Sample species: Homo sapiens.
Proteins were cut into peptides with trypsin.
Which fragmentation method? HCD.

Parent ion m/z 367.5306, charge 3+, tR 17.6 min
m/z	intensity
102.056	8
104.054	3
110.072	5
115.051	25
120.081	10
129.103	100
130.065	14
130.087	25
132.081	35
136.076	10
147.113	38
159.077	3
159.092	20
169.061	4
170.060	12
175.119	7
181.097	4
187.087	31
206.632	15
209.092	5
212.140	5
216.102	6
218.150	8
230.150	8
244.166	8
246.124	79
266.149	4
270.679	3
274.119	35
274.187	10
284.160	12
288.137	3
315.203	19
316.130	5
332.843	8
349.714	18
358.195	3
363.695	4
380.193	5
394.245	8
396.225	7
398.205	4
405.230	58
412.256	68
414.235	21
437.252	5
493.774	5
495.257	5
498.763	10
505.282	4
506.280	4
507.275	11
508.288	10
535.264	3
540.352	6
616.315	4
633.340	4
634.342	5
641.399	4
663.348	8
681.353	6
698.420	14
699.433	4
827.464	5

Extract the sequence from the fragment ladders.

Converting the precursor at m/z 367.5306 (3+) to neutral mass gives 1099.570 Da.

y series, read from the C-terminus, starting from water plus a proton (19.018):
y1 147.113: +128.095 = K
y2 218.150: +71.037 = A
y3 315.203: +97.053 = P
y4 412.256: +97.053 = P
y5 540.352: +128.096 = K
y6 641.399: +101.047 = T
y7 698.420: +57.021 = G
y8 827.464: +129.044 = E
What remains between the final y ion and the whole peptide (MH+)? 273.11 = maybe C(+57.02) + L/I, or S + W; order not shown

What the steps support is [gap 273.11]EGTKPPAK; they leave the rest open.

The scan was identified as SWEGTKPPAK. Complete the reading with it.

SW accounts for the 273.11 gap (calc. 273.111).
Its calculated mass is 1099.566 Da, and the precursor gives 1099.570.

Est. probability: 0.99
Annotation:
ion	m/z
y1-H2O	129.103
a2	246.124
y4	412.256
y8-H2O^2	405.230
y1	147.113
b2	274.119
y1-NH3	130.087
y8^2	414.235
Imm-W	159.092
y3	315.203
y7^2	349.714
y4^2	206.632
y7	698.420
y9^2	507.275
y9-NH3^2	498.763
y4-H2O	394.245
y2	218.150
internal TK	230.150
Imm-E	102.056
y5	540.352
internal WE	316.130
internal TK-H2O	212.140
y8	827.464
internal PPA	266.149
y6	641.399
internal GT	159.077
internal WE-CO	288.137
y5^2	270.679